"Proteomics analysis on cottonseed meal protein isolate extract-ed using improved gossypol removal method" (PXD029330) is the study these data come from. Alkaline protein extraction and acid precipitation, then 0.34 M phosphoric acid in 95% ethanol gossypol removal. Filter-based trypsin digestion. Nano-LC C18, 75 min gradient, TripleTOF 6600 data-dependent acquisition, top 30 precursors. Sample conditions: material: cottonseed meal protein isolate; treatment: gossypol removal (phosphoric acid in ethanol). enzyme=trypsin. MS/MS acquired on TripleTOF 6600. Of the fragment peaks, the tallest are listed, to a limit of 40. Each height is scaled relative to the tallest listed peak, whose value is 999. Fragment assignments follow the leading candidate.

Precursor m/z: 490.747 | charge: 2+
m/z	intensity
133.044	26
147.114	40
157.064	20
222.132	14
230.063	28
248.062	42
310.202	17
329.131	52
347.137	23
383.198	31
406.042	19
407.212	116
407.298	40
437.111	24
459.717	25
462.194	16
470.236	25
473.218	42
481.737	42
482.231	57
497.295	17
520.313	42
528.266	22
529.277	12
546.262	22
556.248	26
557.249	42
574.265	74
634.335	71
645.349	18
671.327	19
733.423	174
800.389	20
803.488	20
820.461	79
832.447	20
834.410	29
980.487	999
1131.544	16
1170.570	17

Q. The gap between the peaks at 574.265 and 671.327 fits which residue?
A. The difference is 97.062, which corresponds to proline (P), residue mass 97.053.

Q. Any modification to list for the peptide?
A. Yes, specifically carbamidomethylation on C1.

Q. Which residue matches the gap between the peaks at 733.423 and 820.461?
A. Here the gap is 87.038, a match for serine (S) with its residue mass of 87.032.

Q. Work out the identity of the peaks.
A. 980.487 is parent, 733.423 is y6, 820.461 is y7, 574.265 is b5, 482.231 is parent-NH3²⁺, 329.131 is b3-H2O, 520.313 is y4, 557.249 is b5-NH3, 481.737 is parent-H2O²⁺, 147.114 is y1, 230.063 is b2-H2O, 133.044 is a1, 556.248 is b5-H2O, 347.137 is b3, 671.327 is b6

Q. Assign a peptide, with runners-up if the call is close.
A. C(cam)SVNIPYK, probability 0.99